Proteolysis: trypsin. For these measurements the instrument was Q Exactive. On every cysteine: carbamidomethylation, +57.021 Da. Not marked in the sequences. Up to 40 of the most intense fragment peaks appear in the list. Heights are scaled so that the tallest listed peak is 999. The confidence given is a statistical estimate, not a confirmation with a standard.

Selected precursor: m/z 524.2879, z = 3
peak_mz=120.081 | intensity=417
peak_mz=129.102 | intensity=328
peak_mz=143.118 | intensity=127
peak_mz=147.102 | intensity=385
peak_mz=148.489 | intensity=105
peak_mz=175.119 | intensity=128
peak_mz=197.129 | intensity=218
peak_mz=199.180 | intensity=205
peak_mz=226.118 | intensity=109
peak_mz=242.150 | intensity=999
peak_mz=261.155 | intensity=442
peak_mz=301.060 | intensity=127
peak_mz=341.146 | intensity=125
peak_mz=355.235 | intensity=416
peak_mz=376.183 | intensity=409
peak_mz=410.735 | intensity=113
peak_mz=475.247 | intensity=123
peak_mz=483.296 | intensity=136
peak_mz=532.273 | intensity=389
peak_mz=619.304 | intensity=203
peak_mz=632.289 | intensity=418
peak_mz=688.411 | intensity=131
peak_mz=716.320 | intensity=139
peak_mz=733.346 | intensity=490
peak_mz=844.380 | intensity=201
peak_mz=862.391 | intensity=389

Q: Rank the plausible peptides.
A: {"GALIAGLIENSGVDNK": "firm"}

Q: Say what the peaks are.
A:
ion	m/z
b3	242.150
y7	733.346
y2	261.155
b4	355.235
y3	376.183
y8	862.391
y5	532.273
y1-H2O	129.102
y6	619.304
y8-H2O	844.380
y7-NH3	716.320
b6	483.296
y4	475.247

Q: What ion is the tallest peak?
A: The ion b3 gives the peak at m/z 242.150; it corresponds to the first 3 residues (GAL), charge 1+.